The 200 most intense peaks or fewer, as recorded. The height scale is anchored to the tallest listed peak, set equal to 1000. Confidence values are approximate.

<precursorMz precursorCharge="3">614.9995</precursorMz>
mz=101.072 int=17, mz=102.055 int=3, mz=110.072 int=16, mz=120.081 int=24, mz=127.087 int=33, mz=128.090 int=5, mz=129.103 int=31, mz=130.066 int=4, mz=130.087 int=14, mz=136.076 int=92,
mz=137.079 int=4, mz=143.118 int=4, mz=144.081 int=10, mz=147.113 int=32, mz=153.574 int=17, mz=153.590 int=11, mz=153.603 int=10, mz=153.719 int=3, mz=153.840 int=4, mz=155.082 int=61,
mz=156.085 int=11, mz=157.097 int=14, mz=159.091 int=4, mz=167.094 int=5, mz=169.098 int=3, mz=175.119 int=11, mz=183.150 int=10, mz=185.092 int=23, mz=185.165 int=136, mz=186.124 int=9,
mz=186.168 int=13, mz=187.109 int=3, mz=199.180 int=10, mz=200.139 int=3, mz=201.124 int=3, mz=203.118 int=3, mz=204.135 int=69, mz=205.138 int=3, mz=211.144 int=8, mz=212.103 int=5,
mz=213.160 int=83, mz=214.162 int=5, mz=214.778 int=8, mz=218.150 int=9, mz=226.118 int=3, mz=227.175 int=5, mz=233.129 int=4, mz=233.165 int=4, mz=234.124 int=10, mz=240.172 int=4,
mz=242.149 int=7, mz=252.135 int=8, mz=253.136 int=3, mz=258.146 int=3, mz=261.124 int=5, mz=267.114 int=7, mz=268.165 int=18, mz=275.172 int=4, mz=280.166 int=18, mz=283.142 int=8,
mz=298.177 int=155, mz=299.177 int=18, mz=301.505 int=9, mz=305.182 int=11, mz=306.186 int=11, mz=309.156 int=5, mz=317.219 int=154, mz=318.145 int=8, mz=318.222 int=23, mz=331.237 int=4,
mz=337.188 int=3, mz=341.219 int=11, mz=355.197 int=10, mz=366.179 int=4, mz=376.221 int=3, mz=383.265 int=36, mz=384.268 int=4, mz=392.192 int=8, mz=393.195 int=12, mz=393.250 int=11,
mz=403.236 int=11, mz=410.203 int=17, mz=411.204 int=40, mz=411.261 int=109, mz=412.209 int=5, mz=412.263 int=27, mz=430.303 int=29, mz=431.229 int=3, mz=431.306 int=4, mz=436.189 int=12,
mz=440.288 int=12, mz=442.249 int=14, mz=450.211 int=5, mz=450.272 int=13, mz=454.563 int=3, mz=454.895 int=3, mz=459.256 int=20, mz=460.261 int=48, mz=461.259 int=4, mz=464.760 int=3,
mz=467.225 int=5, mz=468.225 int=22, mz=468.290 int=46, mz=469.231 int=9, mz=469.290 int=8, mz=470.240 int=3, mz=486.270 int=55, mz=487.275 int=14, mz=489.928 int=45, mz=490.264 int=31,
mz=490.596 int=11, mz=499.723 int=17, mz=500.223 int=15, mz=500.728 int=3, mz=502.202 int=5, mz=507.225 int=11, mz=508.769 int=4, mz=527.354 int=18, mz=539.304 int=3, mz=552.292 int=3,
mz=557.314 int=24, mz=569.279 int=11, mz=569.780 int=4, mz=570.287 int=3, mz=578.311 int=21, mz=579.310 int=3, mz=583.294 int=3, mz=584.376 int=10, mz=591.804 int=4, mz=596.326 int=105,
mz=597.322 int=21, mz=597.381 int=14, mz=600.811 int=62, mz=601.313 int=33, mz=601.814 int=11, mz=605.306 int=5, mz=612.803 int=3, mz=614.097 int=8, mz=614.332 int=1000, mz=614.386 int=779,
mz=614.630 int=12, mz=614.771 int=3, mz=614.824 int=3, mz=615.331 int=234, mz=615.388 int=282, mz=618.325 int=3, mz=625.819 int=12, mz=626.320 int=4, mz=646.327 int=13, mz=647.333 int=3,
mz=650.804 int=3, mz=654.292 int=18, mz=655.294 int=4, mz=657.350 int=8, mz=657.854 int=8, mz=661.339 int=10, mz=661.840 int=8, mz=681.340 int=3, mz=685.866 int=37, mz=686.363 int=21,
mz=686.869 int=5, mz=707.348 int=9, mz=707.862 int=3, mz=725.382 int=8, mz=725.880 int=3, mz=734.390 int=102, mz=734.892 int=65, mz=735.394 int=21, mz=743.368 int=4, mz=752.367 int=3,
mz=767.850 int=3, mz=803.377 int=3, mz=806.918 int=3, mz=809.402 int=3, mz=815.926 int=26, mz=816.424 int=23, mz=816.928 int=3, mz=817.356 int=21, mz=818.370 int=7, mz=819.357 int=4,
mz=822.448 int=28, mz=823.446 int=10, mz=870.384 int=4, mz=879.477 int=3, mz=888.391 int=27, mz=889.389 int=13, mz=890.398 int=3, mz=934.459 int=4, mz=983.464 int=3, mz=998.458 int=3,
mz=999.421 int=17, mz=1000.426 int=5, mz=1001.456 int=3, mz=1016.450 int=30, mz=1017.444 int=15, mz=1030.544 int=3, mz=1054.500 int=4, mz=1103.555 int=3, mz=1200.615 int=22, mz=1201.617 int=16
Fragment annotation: 147.113 y1 +K, 218.150 y2 +A, 331.237 y3 +L, 822.448 y7, 508.769 y8^2 +H[Carbamidomethyl], 1103.555 y9 +S, 1200.615 y10 +P, 600.811 y10^2, 657.350 y11^2 +L, 685.866 y12^2 +G, 734.390 y13^2 +P, 489.928 y13^3, 815.926 y14^2 +Y, 213.160 b2 +VI, 376.221 b3 +Y, 129.103 y1-H2O, 130.087 y1-NH3, 200.139 y2-H2O, 201.124 y2-NH3, 591.804 y10-H2O^2, 806.918 y14-H2O^2, 185.165 a2, 268.165 int(PGL), 280.166 int(LPS-H2O), 298.177 int(LPS), 318.145 int(YPG), 355.197 int(GLPS), 431.229 int(IYPG), 605.306 int(PQHEL), 646.327 int(PGLPSH[Carbamidomethyl]), 101.072 immonium Q, 102.055 immonium E, 110.072 immonium H, 136.076 immonium Y, 137.079 immonium Y+i, 186.168 a2+i, 214.162 b2+i, 299.177 int(LPS)+i, 490.264 y13^3+i, 490.596 y13^3+2i, 601.313 y10^2+i, 601.814 y10^2+2i, 647.333 int(PGLPSH[Carbamidomethyl])+i, 657.854 y11^2+i, 686.363 y12^2+i, 686.869 y12^2+2i, 734.892 y13^2+i, 735.394 y13^2+2i, 816.424 y14^2+i, 816.928 y14^2+2i, 823.446 y7+i, 1201.617 y10+i
Proposed sequence: VIYPGLPSH[Carbamidomethyl]PQHELAK
Match probability: 70%
Close rivals: other (30%)
Observed mass: 1841.977 Da

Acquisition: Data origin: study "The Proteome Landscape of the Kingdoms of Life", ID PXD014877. Conditions of this sample: organism: Gallus gallus; fraction: high-pH fraction 7. enzyme=trypsin. MS/MS on Q Exactive, fragmentation by HCD.